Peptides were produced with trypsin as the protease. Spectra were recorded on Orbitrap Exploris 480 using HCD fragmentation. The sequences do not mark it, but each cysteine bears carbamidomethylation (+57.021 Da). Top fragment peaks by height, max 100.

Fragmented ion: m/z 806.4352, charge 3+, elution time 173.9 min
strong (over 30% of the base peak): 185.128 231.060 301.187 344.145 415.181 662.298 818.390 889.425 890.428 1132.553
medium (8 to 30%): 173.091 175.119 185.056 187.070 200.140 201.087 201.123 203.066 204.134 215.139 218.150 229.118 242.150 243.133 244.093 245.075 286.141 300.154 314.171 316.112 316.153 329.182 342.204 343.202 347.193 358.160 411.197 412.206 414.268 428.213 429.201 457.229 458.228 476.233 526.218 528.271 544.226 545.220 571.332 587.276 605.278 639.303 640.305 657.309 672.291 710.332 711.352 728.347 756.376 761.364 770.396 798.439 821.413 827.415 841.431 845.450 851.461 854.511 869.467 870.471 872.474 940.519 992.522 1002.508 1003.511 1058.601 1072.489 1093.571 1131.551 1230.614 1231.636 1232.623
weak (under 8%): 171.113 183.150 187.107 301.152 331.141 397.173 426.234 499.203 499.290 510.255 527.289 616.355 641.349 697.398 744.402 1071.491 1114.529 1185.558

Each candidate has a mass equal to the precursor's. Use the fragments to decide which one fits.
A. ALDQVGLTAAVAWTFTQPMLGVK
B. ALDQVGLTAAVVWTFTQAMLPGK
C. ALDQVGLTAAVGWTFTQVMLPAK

B. Looking at matched b and y ions, we get 8 for A, 16 for B and 9 for C.

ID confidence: secure
Assigned peaks:
204.13: y2 +GK
301.19: y3 +P
414.27: y4 +L
616.36: y6 +AM
744.40: y7 +Q
845.45: y8 +T
992.52: y9 +F
1093.57: y10 +T
185.13: b2 +AL
300.15: b3 +D
428.21: b4 +Q
527.29: b5 +V
697.40: b7 +GL
798.44: b8 +T
869.47: b9 +A
940.52: b10 +A
187.11: y2-NH3
510.26: b5-NH3
851.46: b9-H2O
499.29: a5
870.47: b9+i